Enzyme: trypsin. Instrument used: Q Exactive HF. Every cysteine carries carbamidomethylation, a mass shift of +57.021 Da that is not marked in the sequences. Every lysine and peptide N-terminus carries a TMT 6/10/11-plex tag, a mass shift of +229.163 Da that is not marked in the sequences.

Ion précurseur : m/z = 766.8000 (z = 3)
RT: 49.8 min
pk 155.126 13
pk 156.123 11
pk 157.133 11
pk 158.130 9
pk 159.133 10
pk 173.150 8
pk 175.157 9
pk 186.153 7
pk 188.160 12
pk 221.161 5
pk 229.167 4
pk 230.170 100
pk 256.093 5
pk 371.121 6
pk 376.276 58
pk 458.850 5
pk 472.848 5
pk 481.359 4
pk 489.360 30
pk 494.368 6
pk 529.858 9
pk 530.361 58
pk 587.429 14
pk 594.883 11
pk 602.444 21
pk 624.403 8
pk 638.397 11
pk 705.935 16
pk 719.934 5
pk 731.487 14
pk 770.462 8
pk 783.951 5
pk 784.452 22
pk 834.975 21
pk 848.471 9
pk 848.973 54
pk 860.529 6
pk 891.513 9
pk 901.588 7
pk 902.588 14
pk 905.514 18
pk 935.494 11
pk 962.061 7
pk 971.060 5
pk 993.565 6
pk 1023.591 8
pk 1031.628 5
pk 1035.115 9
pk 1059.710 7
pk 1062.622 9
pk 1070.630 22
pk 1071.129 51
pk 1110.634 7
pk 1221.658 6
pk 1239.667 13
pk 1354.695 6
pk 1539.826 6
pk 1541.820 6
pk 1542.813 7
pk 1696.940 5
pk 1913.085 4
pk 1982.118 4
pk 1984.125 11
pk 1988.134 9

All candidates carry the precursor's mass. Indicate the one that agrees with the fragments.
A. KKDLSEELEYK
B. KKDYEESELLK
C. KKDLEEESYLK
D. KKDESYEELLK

D; KKDESYEELLK. Matched b and y ions by option: 8 for A, 15 for B, 10 for C and 21 for D.

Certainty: 99%
Peak identities: 230.17 is cleaved tag, 376.28 is y1, 472.85 is b2^2, 489.36 is y2, 530.36 is b3^2, 587.43 is b1, 594.88 is b4^2, 602.44 is y3, 638.40 is b5^2, 719.93 is b6^2, 731.49 is y4, 784.45 is b7^2, 848.97 is b8^2, 860.53 is y5, 905.51 is b9^2, 962.06 is b10^2, 1023.59 is y6, 1059.71 is b3, 1110.63 is y7, 1221.66 is y8-H2O, 1239.67 is y8, 1354.70 is y9, 1696.94 is b8